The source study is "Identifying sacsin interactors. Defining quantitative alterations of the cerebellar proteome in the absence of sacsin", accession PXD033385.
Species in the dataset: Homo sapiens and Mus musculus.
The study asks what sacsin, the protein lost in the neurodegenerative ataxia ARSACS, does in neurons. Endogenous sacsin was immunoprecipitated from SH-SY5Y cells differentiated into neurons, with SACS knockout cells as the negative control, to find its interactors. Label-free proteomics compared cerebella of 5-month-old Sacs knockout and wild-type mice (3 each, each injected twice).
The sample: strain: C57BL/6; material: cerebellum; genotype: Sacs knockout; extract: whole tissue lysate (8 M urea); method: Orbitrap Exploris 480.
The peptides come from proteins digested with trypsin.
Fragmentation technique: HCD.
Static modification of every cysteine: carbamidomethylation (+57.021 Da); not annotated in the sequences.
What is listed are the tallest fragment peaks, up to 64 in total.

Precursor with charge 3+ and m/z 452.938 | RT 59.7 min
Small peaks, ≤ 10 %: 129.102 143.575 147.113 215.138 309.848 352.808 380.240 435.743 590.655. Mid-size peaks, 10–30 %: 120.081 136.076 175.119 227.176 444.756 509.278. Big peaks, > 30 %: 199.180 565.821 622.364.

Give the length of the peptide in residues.
Number of residues: 11.

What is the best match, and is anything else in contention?
LLLEEAIMLRR
Estimated probability: 0.99

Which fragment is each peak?
mz,ion
175.12,y1
199.18,a2
227.18,b2
380.24,y6++
444.76,y7++
509.28,y8++
565.82,y9++
622.36,y10++

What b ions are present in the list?
b2.

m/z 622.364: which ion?
Assignment for m/z 622.364: y10++, i.e. the last 10 residues (LLEEAIMLRR), charge 2+.

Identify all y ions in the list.
y1, y6, y7, y8, y9 and y10.

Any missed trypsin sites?
1, C-terminal to R10.